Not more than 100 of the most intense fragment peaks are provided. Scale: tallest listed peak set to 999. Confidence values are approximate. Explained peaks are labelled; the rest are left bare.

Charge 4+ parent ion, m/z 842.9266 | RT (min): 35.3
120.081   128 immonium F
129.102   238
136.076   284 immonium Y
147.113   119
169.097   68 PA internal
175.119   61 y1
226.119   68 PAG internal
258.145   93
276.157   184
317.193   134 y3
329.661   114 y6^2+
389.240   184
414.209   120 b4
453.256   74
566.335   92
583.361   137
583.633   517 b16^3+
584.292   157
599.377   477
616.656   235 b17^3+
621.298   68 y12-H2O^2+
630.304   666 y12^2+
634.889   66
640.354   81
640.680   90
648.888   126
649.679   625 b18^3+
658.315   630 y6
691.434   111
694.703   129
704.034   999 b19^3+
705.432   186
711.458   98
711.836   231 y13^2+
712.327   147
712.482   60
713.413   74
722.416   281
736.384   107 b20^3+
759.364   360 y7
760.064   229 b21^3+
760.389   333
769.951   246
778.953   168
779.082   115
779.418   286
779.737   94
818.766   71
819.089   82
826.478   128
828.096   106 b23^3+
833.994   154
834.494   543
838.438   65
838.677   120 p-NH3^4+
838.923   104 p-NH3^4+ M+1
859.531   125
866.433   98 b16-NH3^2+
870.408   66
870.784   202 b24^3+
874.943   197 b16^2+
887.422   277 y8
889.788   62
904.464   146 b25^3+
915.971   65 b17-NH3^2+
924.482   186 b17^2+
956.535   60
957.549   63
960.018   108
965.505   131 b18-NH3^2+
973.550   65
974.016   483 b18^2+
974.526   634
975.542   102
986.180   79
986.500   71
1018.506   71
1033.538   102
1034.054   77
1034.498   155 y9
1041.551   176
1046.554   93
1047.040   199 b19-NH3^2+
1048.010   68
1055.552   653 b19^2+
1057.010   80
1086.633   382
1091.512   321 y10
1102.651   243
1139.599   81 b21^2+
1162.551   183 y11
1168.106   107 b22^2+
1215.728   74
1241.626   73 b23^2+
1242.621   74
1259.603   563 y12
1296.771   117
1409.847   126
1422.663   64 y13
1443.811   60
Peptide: ARADFSRDFLRAGGLDVVYPAGFQTPEDAAR
P(correct): 0.90
Other possibilities: n/a
Modifications: none
Theoretical neutral mass: 3367.6698 Da
Intensity explained: 54%
Backbone bonds with an ion: 13 of 30
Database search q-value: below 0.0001
Source protein: Methylmalonyl-CoA mutase (Amuc_1984, B2UNS9)
Position in protein: 574-604
Protein's organism: Akkermansia muciniphila
Precursor neutral mass: 3367.677 Da
Order not fixed by the main ion series: A1-D4, F5-D16, P26-D28
Apparently also in the isolation window: KINNLKDFLPLLEK, charge 2, m/z 843.00; its peaks: 147.113 -> y1, 276.157 -> y2, 389.240 -> y3, 583.361 -> b5, 599.377 -> y5, 826.478 -> b7, 859.531 -> y7, 973.550 -> b8, 1086.633 -> b9, 1102.651 -> y9, 1215.728 -> y10, 1296.771 -> b11, 1409.847 -> b12

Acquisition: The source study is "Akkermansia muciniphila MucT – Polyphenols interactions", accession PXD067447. The biological source of the sample is Akkermansia muciniphila ATCC BAA-835. Sample details: strain: MucT (ATCC BAA-835); material: cells; medium: basal medium; treatment: vehicle control; time: 21 h. Enzyme: trypsin. Run on Orbitrap Exploris 480, fragmented with HCD.